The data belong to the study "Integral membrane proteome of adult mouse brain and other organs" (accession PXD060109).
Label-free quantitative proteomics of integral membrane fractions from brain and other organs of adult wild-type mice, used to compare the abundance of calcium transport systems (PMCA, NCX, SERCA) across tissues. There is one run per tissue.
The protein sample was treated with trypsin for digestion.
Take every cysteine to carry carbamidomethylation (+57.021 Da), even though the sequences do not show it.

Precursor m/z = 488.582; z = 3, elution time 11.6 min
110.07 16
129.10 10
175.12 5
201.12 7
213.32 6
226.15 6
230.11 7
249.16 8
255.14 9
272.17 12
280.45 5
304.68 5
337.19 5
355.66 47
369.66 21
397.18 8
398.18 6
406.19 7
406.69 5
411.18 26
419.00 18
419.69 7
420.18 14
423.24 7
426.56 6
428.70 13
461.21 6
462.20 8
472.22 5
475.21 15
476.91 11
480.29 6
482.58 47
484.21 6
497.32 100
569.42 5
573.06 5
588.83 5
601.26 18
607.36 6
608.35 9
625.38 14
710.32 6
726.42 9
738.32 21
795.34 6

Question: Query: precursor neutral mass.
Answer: Evaluating 3 × (m/z − 1.00728) gives 1462.724 Da.

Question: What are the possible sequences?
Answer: ADREEHTQPKPR
Reliability: 99%
Close rivals: -

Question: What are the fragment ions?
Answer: 110.07: immonium H, 175.12: y1, 226.15: internal PK, 230.11: internal TQ, 249.16: y4(2+), 255.14: y2-NH3, 272.17: y2, 304.68: y5-NH3(2+), 369.66: b6(2+), 411.18: b7-H2O(2+), 420.18: b7(2+), 423.24: y7-H2O(2+), 426.56: y10(3+), 472.22: b4, 475.21: b8-H2O(2+), 480.29: y4-NH3, 482.58: p-H2O(3+), 484.21: b8(2+), 497.32: y4, 601.26: b5, 608.35: y5-NH3, 625.38: y5, 710.32: a6, 726.42: y6, 738.32: b6